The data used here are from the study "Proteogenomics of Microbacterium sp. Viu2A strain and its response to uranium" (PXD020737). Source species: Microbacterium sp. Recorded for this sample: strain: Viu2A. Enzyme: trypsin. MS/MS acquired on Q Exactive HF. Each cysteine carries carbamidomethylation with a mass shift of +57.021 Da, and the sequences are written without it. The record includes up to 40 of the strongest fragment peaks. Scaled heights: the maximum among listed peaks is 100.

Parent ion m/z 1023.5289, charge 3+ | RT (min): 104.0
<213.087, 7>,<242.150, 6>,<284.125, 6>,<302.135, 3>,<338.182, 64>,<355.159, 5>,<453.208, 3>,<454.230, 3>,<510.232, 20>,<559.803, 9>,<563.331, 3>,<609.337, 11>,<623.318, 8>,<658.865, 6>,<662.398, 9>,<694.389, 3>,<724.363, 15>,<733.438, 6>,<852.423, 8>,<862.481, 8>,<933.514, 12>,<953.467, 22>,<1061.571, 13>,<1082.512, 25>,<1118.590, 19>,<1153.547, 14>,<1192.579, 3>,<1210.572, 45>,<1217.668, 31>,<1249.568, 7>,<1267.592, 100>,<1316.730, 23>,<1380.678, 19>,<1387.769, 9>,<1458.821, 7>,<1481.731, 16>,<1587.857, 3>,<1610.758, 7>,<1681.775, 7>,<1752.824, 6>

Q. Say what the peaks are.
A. 338.182 y2; 453.208 y3; 510.232 y4; 623.318 y5; 724.363 y6; 852.423 y7; 953.467 y8; 1082.512 y9; 1153.547 y10; 1210.572 y11; 1267.592 y12; 1380.678 y13; 1481.731 y14; 1610.758 y15; 1752.824 y17; 242.150 b2; 563.331 b5; 662.398 b6; 733.438 b7; 862.481 b8; 933.514 b9; 1061.571 b10; 1118.590 b11; 559.803 b11²⁺; 1217.668 b12; 609.337 b12²⁺; 1316.730 b13; 658.865 b13²⁺; 1387.769 b14; 694.389 b14²⁺; 1458.821 b15; 1587.857 b16; 1249.568 y12-H2O; 284.125 internal-AET-H2O; 302.135 internal-AET

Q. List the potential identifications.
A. LQLAHVAEAQGVVAAETIGGAETQTLGDYR
Est. probability: 99%

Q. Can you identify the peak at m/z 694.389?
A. The peak at m/z 694.389 is b14²⁺: the first 14 residues (LQLAHVAEAQGVVA), charge 2+.

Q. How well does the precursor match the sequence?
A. Calculated m/z: 1023.5264; error: +2.4 ppm.

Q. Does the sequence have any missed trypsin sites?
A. None were missed.